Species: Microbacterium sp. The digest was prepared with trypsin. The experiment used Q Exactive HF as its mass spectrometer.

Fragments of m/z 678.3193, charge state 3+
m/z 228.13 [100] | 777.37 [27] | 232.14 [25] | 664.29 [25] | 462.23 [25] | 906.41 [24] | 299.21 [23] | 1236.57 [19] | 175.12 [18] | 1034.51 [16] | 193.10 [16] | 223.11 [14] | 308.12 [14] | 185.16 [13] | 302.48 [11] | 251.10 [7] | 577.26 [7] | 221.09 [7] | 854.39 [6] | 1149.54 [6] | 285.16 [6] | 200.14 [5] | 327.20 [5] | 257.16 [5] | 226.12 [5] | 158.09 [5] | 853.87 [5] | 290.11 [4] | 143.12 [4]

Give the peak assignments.
158.09 y1-NH3, 175.12 y1, 193.10 internal GY-CO, 200.14 a3, 221.09 internal GY, 223.11 y4-NH3²⁺, 228.13 b3, 232.14 y2, 251.10 internal YS, 290.11 internal GYS-H2O, 299.21 a4, 308.12 internal GYS, 327.20 b4, 462.23 y4, 577.26 y5, 664.29 y6, 777.37 y7, 853.87 y15²⁺, 906.41 y8, 1034.51 y9, 1149.54 y10, 1236.57 y11

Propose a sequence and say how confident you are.
GGLVGYSYSDKELSDTEGR
ID confidence: very high
Competing matches: n/a

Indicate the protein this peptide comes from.
SbsA Ig-like domain-containing protein (MLI01_21550, A0A4Y4BA20, Microbacterium maritypicum), residues 390 to 408; the same sequence is also encoded elsewhere (other genes: 3).

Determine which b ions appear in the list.
b3 and b4.